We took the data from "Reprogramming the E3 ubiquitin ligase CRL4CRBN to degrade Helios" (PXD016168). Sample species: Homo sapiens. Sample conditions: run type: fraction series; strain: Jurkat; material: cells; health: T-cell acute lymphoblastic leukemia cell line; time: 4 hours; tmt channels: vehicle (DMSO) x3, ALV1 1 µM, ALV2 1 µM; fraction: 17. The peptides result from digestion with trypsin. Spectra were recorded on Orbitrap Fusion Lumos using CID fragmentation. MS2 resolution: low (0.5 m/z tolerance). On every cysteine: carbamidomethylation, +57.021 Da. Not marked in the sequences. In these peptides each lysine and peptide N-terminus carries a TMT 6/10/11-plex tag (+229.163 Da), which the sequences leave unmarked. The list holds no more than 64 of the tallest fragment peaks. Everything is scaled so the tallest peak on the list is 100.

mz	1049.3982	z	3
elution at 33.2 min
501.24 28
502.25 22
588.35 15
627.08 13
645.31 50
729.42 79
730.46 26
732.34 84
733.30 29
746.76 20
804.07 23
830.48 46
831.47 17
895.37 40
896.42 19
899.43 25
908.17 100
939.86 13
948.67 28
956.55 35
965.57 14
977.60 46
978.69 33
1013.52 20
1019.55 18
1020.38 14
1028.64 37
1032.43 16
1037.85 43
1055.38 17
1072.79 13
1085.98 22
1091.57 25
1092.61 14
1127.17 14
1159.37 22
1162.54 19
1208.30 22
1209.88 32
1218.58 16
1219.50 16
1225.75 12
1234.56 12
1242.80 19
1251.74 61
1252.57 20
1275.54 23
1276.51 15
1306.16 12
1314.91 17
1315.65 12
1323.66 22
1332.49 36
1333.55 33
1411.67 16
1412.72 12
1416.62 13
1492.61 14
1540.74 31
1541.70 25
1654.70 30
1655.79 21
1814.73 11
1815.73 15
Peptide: SANNLTM[Oxidation]NCCENCGGYCYSGSGQCH
Confidence in the match: high
Modifications: oxidation on M7 | Elemental formula: C118[13C]4H185N38[15N]O47S6 | Theoretical neutral mass: 3145.1714 Da | Cleavages seen: 16 of 24 | From protein: Zinc finger MYM-type protein 4 (ZMYM4, Q5VZL5) | Taxon: Homo sapiens | Neutral mass: 3145.173 Da
Assigned peaks: 501.24 y4, 588.35 y5 or a4, 645.31 y6, 729.42 b5, 730.46 b5 isotope, 732.34 y7, 733.30 y7 isotope, 746.76 y13^2, 804.07 y14^2, 830.48 b6, 831.47 b6 isotope, 895.37 y8, 896.42 y8 isotope, 908.17 b13^2, 948.67 y16^2, 977.60 b7, 978.69 b7 isotope, 1019.55 y17-H2O^2, 1028.64 y17^2, 1055.38 y9, 1091.57 b8, 1092.61 b8 isotope, 1208.30 b18^2, 1209.88 y20^2, 1218.58 y10, 1234.56 b9-NH3, 1251.74 b19^2 or b9, 1275.54 y11, 1276.51 y11 isotope, 1323.66 b21^2, 1332.49 y12, 1333.55 y12 isotope, 1411.67 b10, 1412.72 b10 isotope, 1492.61 y13, 1540.74 b11, 1541.70 b11 isotope, 1654.70 b12, 1655.79 b12 isotope, 1814.73 b13, 1815.73 b13 isotope